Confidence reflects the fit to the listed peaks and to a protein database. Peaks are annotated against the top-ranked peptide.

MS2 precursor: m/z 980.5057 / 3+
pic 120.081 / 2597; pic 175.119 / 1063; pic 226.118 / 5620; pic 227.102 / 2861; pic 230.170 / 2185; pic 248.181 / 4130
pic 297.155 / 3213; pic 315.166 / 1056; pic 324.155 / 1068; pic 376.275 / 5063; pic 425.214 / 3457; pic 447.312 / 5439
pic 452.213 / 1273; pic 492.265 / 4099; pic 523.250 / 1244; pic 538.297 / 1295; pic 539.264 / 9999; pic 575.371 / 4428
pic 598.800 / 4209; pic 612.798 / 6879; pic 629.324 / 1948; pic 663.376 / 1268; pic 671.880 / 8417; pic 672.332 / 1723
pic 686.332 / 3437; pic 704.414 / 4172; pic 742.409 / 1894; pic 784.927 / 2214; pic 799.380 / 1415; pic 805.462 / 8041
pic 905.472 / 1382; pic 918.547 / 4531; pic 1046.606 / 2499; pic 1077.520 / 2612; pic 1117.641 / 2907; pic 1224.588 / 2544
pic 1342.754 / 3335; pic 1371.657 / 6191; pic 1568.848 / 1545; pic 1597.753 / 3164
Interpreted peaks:
mz,ion
376.275,y1 +K[TMT6plex]
447.312,y2 +A
575.371,y3 +Q
704.414,y4 +E
805.462,y5 +T
918.547,y6 +L
1046.606,y7 +Q
1117.641,y8 +A
1342.754,y10 +PQ
671.880,y10²⁺
1568.848,y12 +PE
784.927,y12²⁺
492.265,b2 +[TMT6plex]-FN[Deamidated]
629.324,b3 +H
315.166,b3²⁺
742.409,b4 +L
905.472,b5 +Y
1077.520,b7 +GD
539.264,b7²⁺
1224.588,b8 +F
612.798,b8²⁺
1371.657,b9 +F
686.332,b9²⁺
1597.753,b11 +PE
799.380,b11²⁺
226.118,int. PQ
227.102,int. PE
297.155,int. PQA
324.155,int. PEP
425.214,int. PQAQ
452.213,int. PEPQ
523.250,int. PEPQA
538.297,int. PQAQL
120.081,imm F
230.170,cleaved tag
Peptide: [TMT6plex]-FN[Deamidated]HLYGDFFPEPQAQLTEQAK[TMT6plex] - 98%
Mods: a TMT 6/10/11-plex tag on the N-terminus, deamidation on N2 and a TMT 6/10/11-plex tag on K21; Chemical formula: C131[13C]8H201N29[15N]2O39; Monoisotopic mass: 2938.4907 Da; Precursor error: +1.6 ppm; Backbone bonds with an ion: 16 of 20; Protein match: Tryptophan--tRNA ligase (trpS, A0A6P1ZBC1); Species: Oceanidesulfovibrio marinus; Order not fixed by the main ion series: F1-N2, G6-D7, P10-E11, P12-Q13

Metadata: Taxon: Oceanidesulfovibrio marinus. Sample details: run type: fraction series; strain: CS1; material: cells. For digestion, trypsin was used. Spectra from Q Exactive Plus, fragmentation method HCD.